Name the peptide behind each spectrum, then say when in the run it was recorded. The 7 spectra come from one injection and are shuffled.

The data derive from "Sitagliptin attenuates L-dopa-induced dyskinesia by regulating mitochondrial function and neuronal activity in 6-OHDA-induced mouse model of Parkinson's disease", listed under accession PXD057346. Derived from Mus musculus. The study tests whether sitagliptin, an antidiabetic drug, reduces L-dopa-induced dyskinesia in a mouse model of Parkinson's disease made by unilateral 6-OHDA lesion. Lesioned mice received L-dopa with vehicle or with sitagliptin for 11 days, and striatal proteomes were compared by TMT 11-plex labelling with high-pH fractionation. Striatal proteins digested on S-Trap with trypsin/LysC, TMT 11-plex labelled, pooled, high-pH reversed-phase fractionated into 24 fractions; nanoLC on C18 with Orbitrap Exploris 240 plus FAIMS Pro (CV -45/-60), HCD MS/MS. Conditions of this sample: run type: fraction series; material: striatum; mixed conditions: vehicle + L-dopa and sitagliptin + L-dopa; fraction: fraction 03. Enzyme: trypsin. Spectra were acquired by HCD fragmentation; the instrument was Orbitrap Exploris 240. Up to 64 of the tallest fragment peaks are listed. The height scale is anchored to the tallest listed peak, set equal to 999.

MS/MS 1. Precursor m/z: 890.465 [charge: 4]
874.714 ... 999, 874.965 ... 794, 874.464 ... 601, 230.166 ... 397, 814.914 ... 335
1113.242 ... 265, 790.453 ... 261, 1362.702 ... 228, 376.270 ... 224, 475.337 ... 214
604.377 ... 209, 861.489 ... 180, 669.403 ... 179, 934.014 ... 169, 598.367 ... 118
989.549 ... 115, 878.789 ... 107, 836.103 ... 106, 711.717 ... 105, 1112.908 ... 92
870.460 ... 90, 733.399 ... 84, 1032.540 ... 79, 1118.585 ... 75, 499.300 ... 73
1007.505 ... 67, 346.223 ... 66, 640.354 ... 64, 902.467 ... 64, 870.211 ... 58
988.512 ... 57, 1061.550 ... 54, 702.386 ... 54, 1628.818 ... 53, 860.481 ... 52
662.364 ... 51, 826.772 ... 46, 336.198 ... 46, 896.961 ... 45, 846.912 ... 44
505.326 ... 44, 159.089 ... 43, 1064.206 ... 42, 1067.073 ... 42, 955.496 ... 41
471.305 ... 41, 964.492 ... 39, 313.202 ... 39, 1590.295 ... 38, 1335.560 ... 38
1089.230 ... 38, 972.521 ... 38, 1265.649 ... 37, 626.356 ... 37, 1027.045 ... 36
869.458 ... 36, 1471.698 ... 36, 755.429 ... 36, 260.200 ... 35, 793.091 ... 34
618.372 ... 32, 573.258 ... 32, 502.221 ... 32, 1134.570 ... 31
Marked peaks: 159.09 = immonium W | 230.17 = cleaved tag | 376.27 = y1 | 475.34 = y2 | 499.30 = b3-CH4SO | 502.22 = internal PFEQ | 573.26 = internal PFEQA | 598.37 = b4-CH4SO | 604.38 = y3 | 662.36 = b4 | 669.40 = b5-CH4SO | 733.40 = b5 | 790.45 = y4 | 846.91 = b13²⁺ | 860.48 = y10²⁺ | 861.49 = y5 | 874.46 = p-CH4SO⁴⁺ | 874.71 = p-CH4SO⁴⁺ 13C | 874.97 = p-CH4SO⁴⁺ 13C2 | 934.01 = y11²⁺ | 972.52 = y6-NH3 | 989.55 = y6 | 1027.05 = y13²⁺ | 1032.54 = y22³⁺ | 1061.55 = y23³⁺ | 1118.59 = y7 | 1265.65 = y8 | 1362.70 = y9 | 1628.82 = b13-CH4SO
Leading candidate: (+229.16)-M(+15.99)SVVAPVREEYADFK(+229.16)PFEQAWEVK(+229.16)
Confidence: secure
Recorded at 86.8 min

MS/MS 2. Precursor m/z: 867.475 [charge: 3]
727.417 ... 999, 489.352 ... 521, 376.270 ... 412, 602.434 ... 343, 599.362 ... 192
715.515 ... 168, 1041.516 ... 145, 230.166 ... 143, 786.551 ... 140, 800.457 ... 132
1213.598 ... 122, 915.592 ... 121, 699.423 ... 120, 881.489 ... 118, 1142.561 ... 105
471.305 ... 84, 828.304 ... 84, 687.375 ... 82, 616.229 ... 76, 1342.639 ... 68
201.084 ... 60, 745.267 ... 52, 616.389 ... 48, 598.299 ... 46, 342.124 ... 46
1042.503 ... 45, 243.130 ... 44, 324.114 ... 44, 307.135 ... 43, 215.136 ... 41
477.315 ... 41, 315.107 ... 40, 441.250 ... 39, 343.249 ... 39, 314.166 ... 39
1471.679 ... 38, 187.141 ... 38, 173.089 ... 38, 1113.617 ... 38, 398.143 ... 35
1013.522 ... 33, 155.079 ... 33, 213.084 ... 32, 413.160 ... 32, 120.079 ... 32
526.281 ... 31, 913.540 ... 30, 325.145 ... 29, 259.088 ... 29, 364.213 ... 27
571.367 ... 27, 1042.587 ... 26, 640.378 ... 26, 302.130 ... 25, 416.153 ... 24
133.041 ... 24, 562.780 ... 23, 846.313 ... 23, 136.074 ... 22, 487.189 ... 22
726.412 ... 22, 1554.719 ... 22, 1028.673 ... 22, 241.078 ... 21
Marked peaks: 133.04 = immonium C(cam) | 155.08 = internal PG | 173.09 = internal TA | 187.14 = internal TL-CO | 201.08 = internal AE | 215.14 = internal TL | 230.17 = cleaved tag | 241.08 = internal EE-H2O | 243.13 = internal LE | 259.09 = internal EE | 302.13 = internal TAE | 314.17 = internal LEA | 315.11 = internal PGC(+57.02) | 343.25 = b1 | 376.27 = y1 | 416.15 = internal PGC(+57.02)T | 471.31 = b2 | 487.19 = internal PGC(+57.02)TA | 489.35 = y2 | 571.37 = a3 | 599.36 = b3 | 602.43 = y3 | 616.23 = internal PGC(+57.02)TAE | 699.42 = a4 | 715.52 = y4 | 727.42 = b4 | 786.55 = y5 | 881.49 = b6 | 915.59 = y6 | 1013.52 = a7 | 1028.67 = y7 | 1041.52 = b7 | 1142.56 = b8 | 1213.60 = b9 | 1342.64 = b10 | 1471.68 = b11 | 1554.72 = b12-H2O
Leading candidate: (+229.16)-LQQQPGC(+57.02)TAEETLEALILK(+229.16)
Confidence: secure
Recorded at 112.1 min

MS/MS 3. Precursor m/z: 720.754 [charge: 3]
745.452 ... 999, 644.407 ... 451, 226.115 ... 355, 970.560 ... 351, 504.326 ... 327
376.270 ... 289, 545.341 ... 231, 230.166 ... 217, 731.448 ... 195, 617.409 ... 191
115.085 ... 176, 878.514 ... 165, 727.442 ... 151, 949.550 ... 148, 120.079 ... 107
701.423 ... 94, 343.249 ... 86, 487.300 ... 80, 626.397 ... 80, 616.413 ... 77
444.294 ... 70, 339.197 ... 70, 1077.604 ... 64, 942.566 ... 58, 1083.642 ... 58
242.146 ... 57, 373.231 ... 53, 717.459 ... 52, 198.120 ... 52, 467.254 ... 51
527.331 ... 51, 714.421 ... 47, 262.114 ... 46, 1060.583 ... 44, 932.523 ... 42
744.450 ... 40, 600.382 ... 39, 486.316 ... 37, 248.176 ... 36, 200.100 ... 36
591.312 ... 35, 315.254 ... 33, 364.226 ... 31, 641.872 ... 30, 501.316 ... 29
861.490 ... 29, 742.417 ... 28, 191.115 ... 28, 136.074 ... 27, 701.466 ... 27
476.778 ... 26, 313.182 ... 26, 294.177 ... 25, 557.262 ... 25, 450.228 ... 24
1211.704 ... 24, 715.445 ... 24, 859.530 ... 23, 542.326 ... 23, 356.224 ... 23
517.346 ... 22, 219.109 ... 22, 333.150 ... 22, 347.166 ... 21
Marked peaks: 120.08 = immonium F | 191.12 = internal AF-CO | 198.12 = internal PQ-CO | 200.10 = internal QA | 219.11 = internal AF | 226.12 = internal PQ | 230.17 = cleaved tag | 242.15 = internal QI | 262.11 = internal FN | 313.18 = internal IQA | 315.25 = a1 | 333.15 = internal AFN | 339.20 = internal PQI | 343.25 = b1 | 347.17 = internal QAF | 376.27 = y1 | 444.29 = b2 | 467.25 = internal PQIQ | 486.32 = y2-H2O | 487.30 = y2-NH3 | 504.33 = y2 | 517.35 = a3 | 527.33 = b3-H2O | 545.34 = b3 | 600.38 = y3-NH3 | 616.41 = a4 | 617.41 = y3 | 626.40 = b4-H2O | 644.41 = b4 | 714.42 = y4-NH3 | 717.46 = a5 | 727.44 = b5-H2O | 731.45 = y4 | 745.45 = b5 | 861.49 = y5-NH3 | 878.51 = y5 | 932.52 = y6-NH3 | 942.57 = a7 | 949.55 = y6 | 970.56 = b7 | 1060.58 = y7-NH3 | 1077.60 = y7 | 1083.64 = b8 | 1211.70 = b9
Leading candidate: (+229.16)-ITTVTPQIQAFNLQK(+229.16)
Confidence: secure
Recorded at 89.5 min

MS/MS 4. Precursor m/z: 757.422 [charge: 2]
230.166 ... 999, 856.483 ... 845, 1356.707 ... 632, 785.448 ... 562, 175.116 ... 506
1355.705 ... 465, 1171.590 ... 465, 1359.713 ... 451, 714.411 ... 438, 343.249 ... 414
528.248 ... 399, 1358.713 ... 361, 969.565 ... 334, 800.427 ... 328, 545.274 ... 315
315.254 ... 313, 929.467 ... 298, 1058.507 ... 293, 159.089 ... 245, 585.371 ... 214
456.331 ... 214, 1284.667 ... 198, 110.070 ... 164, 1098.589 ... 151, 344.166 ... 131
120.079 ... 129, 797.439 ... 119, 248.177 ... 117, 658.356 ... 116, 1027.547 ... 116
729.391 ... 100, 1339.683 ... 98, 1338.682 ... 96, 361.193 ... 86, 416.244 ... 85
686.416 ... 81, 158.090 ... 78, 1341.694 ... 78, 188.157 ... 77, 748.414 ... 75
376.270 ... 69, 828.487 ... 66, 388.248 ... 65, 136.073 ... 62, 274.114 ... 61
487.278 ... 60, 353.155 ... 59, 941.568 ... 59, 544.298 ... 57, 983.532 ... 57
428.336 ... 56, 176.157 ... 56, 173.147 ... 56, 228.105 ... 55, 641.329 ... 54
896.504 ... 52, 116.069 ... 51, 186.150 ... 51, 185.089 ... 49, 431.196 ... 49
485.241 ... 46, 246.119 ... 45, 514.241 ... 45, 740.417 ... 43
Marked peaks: 158.09 = y1-NH3 | 159.09 = immonium W | 175.12 = y1 | 185.09 = internal PS | 230.17 = cleaved tag | 246.12 = internal SW-CO | 274.11 = internal SW | 315.25 = a1 | 343.25 = b1 | 344.17 = y2-NH3 | 361.19 = y2 | 428.34 = a2 | 431.20 = y3-NH3 | 456.33 = b2 | 528.25 = y4-NH3 | 545.27 = y4 | 585.37 = b3 | 641.33 = y5-NH3 | 658.36 = y5 | 686.42 = a4 | 714.41 = b4 | 729.39 = y6 | 748.41 = p-H2O²⁺ | 785.45 = b5 | 800.43 = y7 | 828.49 = a6 | 856.48 = b6 | 929.47 = y8 | 941.57 = a7 | 969.57 = b7 | 1058.51 = y9 | 1171.59 = y10
Leading candidate: (+229.16)-LLEEAALPSWR
Confidence: secure
Recorded at 87.6 min

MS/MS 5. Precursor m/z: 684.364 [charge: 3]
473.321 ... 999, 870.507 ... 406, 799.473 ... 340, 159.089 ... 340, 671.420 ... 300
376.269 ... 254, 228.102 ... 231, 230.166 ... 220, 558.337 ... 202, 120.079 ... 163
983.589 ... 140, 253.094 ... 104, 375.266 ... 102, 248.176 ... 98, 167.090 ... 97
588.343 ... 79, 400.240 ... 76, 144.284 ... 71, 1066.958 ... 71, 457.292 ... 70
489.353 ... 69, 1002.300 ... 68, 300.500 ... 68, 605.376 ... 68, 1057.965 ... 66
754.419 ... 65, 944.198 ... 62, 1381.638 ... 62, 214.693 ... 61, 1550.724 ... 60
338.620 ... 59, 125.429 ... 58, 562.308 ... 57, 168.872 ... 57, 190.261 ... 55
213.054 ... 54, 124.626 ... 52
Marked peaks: 159.09 = immonium W | 230.17 = cleaved tag | 376.27 = y1 | 457.29 = b2 | 473.32 = y2 | 558.34 = b3 | 588.34 = y3 | 671.42 = b4 | 799.47 = b5 | 870.51 = b6 | 983.59 = b7
Leading candidate: (+229.16)-INTLQAIWM(+15.99)M(+15.99)DPK(+229.16)
Confidence: secure
Recorded at 91.3 min

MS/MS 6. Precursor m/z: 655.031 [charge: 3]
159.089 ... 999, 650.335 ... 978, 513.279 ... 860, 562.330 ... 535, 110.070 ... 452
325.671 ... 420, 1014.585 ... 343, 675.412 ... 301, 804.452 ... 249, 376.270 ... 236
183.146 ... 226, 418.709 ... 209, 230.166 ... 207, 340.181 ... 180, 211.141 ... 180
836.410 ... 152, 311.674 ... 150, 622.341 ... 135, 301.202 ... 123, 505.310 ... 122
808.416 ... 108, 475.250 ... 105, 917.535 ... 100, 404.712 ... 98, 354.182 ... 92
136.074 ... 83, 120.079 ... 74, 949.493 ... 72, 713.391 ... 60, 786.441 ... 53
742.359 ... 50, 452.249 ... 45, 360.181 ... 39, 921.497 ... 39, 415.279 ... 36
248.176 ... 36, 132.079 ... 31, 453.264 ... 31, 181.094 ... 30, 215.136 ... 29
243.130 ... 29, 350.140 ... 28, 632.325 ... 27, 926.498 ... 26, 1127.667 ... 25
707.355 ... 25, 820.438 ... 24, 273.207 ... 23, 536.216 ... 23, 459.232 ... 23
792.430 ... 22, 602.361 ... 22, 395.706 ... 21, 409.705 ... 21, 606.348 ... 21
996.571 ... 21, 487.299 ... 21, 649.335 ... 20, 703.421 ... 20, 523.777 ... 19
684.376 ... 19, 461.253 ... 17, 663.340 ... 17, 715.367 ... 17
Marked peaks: 110.07 = immonium H | 159.09 = immonium W | 183.15 = internal LP-CO | 211.14 = internal LP | 215.14 = internal LE-CO | 230.17 = cleaved tag | 243.13 = internal LE | 273.21 = a1 | 301.20 = b1 | 325.67 = b4²⁺ | 340.18 = internal PLE | 350.14 = internal PDH | 376.27 = y1 | 409.71 = b5-H2O²⁺ | 418.71 = b5²⁺ | 453.26 = internal LPLE | 475.25 = b6²⁺ | 487.30 = y2-H2O | 505.31 = y2 | 513.28 = b3 | 523.78 = b7²⁺ | 536.22 = internal PDHW | 562.33 = y3 | 622.34 = a4 | 632.33 = b4-H2O | 650.34 = b4 | 675.41 = y4 | 786.44 = y5-H2O | 804.45 = y5 | 808.42 = a5 | 836.41 = b5 | 917.54 = y6 | 921.50 = a6 | 949.49 = b6 | 996.57 = y7-H2O | 1014.59 = y7 | 1127.67 = y8
Leading candidate: (+229.16)-APDHWLPLEIGEK(+229.16)
Confidence: secure
Recorded at 80.4 min

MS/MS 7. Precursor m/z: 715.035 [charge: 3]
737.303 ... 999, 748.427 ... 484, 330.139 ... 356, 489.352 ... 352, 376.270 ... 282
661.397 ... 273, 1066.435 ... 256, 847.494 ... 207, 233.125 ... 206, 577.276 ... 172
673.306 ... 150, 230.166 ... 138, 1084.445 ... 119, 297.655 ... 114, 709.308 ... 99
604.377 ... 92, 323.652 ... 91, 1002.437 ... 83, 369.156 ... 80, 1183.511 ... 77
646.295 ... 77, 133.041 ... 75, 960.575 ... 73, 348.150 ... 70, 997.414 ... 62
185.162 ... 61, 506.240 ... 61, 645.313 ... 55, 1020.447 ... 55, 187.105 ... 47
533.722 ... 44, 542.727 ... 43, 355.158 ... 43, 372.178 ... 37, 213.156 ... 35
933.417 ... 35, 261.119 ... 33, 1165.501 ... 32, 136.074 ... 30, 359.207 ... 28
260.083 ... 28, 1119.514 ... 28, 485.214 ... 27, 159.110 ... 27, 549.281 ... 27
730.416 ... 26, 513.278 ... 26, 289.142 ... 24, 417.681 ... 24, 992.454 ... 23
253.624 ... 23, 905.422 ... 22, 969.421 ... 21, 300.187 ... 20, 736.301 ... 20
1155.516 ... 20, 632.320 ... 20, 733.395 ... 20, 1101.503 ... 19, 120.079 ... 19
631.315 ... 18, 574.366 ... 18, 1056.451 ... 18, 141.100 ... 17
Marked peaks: 133.04 = immonium C(cam) | 136.07 = immonium Y | 159.11 = internal SV-CO | 185.16 = internal VL-CO | 187.11 = internal SV | 213.16 = internal VL | 230.17 = cleaved tag | 233.13 = internal PY-CO | 260.08 = internal SGD | 261.12 = internal PY | 300.19 = internal SVL | 330.14 = internal PYS-H2O | 348.15 = internal PYS | 359.21 = b1 | 376.27 = y1 | 489.35 = y2 | 506.24 = b2 | 513.28 = b3-CH4SO | 549.28 = a3 | 577.28 = b3 | 604.38 = y3 | 661.40 = y4 | 673.31 = b4-CH4SO | 709.31 = a4 | 730.42 = y5-H2O | 737.30 = b4 | 748.43 = y5 | 847.49 = y6 | 933.42 = b6-CH4SO | 960.58 = y7 | 969.42 = a6 | 997.41 = b6 | 1020.45 = b7-CH4SO | 1056.45 = a7 | 1066.44 = b7-H2O | 1084.45 = b7 | 1119.51 = b8-CH4SO | 1155.52 = a8 | 1165.50 = b8-H2O | 1183.51 = b8
Leading candidate: (+229.16)-EM(+15.99)AC(+57.02)PYSVLVSGDIK(+229.16)
Confidence: secure
Recorded at 78.1 min